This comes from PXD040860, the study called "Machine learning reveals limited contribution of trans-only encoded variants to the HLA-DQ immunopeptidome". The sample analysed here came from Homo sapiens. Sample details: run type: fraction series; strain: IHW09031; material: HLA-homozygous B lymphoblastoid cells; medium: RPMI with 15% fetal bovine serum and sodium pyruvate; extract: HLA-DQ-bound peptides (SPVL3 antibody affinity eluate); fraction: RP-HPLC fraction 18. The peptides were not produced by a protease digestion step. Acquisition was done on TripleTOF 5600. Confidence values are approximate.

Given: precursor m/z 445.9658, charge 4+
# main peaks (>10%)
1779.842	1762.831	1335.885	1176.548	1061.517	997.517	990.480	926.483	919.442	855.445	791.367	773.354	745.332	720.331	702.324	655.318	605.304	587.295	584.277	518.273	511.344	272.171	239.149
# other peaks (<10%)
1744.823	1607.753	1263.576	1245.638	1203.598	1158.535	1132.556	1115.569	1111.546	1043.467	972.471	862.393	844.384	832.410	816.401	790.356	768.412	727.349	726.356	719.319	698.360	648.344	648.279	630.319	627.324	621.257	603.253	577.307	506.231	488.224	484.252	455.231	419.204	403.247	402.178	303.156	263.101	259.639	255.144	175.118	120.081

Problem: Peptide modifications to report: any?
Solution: Yes, it is modified: oxidation on M12.

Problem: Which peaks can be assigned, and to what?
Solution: 720.331 [b6+]; 990.480 [y8+]; 919.442 [y7+]; 1061.517 [y9+]; 272.171 [y2+]; 791.367 [b7+]; 518.273 [b4+]; 926.483 [y8-CH4SO+]; 855.445 [y7-CH4SO+]; 239.149 [b2-NH3+]; 605.304 [b5+]; 1176.548 [y10+]; 997.517 [y9-CH4SO+]; 702.324 [b6-H2O+]; 587.295 [b5-H2O+]; 773.354 [b7-H2O+]; 419.204 [int. RFD]; 832.410 [y6+]; 577.307 [a5+]; 255.144 [y2-NH3+]; 263.101 [int. FD]; 303.156 [b5++]; 484.252 [y4-CH4SO+]; 1263.576 [y11+]; 120.081 [b2-NH3++]; 175.118 [y1+]; 972.471 [y8-H2O+]; 506.231 [int. RFDS]; 403.247 [b3+]; 768.412 [y6-CH4SO+]; 1158.535 [y10-H2O+]; 259.639 [b4++]

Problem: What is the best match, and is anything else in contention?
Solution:
#1 VRFDSDAASQRM(+15.99)EPR [0.98]